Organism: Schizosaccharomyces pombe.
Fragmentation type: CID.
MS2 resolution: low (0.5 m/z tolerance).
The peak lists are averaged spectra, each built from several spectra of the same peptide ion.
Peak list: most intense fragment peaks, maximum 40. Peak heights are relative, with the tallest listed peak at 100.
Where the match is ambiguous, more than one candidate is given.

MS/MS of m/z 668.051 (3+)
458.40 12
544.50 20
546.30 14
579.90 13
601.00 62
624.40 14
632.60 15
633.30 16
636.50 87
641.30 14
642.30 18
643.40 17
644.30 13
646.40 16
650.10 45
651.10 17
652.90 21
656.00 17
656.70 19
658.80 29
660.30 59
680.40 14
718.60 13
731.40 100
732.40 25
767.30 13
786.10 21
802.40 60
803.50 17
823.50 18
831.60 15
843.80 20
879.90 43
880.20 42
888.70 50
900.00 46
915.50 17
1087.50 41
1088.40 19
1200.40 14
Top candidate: IILINLPYFIAANNDLGK (confidence 0.99)
Calculated mass: 2001.1299 Da | Taxon: Schizosaccharomyces pombe | Residues the ladder does not order: L3-N5, P7-F9, G17-K18
Peak labels: 546.30 (y5), 660.30 (y6), 731.40 (y7), 802.40 (y8), 915.50 (y9), 458.40 (y9 2+), 718.60 (y13 2+), 888.70 (y16 2+), 680.40 (b6), 544.50 (b9 2+), 601.00 (b10 2+), 636.50 (b11 2+), 786.10 (b14 2+), 843.80 (b15 2+), 900.00 (b16 2+), 642.30 (y6-H2O), 652.90 (y12-H2O 2+), 732.40 (y7 M+1), 803.50 (y8 M+1)